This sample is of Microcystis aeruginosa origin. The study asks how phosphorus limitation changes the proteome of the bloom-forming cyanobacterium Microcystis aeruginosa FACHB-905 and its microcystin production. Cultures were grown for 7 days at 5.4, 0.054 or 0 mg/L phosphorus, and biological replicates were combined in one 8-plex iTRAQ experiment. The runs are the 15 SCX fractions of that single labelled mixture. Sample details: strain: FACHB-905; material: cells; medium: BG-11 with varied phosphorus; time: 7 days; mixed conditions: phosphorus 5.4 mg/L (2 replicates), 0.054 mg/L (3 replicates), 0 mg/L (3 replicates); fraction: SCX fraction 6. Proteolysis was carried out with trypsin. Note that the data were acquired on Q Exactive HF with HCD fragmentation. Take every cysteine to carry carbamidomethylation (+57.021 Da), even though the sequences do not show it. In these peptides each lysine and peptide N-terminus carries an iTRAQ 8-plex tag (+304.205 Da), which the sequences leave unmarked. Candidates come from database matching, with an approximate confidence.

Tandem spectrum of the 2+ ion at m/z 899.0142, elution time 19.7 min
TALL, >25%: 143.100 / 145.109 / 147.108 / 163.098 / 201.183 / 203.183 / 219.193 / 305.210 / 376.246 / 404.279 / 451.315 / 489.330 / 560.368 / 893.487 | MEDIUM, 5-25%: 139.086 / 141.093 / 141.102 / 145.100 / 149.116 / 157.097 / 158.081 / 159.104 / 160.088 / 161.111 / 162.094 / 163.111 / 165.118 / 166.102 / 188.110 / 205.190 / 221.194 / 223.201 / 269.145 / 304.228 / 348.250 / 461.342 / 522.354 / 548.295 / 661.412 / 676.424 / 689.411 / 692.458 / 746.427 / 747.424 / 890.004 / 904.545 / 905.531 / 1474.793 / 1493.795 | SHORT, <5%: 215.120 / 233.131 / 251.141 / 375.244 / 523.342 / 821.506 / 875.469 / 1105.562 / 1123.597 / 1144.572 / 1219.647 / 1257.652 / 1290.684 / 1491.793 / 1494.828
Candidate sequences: {"ALAEGETEGIAK": "99%"}
Molecular formula: C64[13C]14H133N19[15N]2O26
Calculated mass: 1796.0141 Da
Intensity explained: 34%
Cleavages seen: 10 of 11
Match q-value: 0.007
From protein: Dihydrolipoyl dehydrogenase (MAE_50450, B0JWY0)
Protein positions: 409-420
Taxon: Microcystis aeruginosa
Stretches of unproven order: G9-I10
Peak labels: 305.210 = tag ion, 348.250 = a1, 376.246 = b1, 451.315 = y1, 461.342 = a2, 489.330 = b2, 522.354 = y2, 560.368 = b3, 661.412 = a4, 689.411 = b4, 692.458 = y4, 746.427 = b5, 821.506 = y5, 875.469 = b6, 890.004 = precursor-H2O^2, 904.545 = y6-H2O, 905.531 = y6-NH3, 1105.562 = b8, 1144.572 = b9-H2O, 1219.647 = y9-H2O, 1257.652 = b10-H2O, 1290.684 = y10-H2O